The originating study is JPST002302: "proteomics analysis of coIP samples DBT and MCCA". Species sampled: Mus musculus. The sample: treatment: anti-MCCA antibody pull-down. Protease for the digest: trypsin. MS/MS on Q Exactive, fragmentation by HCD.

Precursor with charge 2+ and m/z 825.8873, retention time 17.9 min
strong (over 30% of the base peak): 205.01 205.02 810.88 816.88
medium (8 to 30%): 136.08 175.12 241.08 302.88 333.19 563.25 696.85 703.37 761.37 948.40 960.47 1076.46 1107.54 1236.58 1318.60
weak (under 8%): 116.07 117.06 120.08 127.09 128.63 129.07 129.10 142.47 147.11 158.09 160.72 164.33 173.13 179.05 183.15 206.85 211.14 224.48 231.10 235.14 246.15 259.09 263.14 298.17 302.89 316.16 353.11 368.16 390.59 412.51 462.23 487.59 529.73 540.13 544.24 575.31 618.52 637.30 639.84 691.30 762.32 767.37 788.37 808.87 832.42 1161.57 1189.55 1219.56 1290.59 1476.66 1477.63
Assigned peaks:
y1 +R 175.12
y2 +A 246.15
y3 +S 333.19
y4 +E 462.23
y5 +L 575.31
y6 +Q 703.37
y7 +E 832.42
y8 +Q 960.47
y9 +F 1107.54
y10 +E 1236.58
y11 2+ +R 696.85
y12 2+ +E 761.37
b2 +(ac)-SE 259.09
b4 +RE 544.24
b5 +F 691.30
b7 +QE 948.40
b8 +Q 1076.46
b9 +L 1189.55
b10 +E 1318.60
b12 +SA 1476.66
y1-NH3 158.09
y3-NH3 316.16
y10-NH3 1219.56
b2-H2O 241.08
b8-H2O 2+ 529.73
a2 231.10
a10 1290.59
parent-H2O 2+ 816.88
Imm-F 120.08
Peptide call: (ac)-SEREFQEQLESAR [0.85] / none of these [0.15]
PTMs: acetylation on the N-terminus
Chemical formula: C68H107N21O27
Monoisotopic mass: 1649.7645 Da
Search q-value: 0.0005
Residues whose order the peaks leave open: none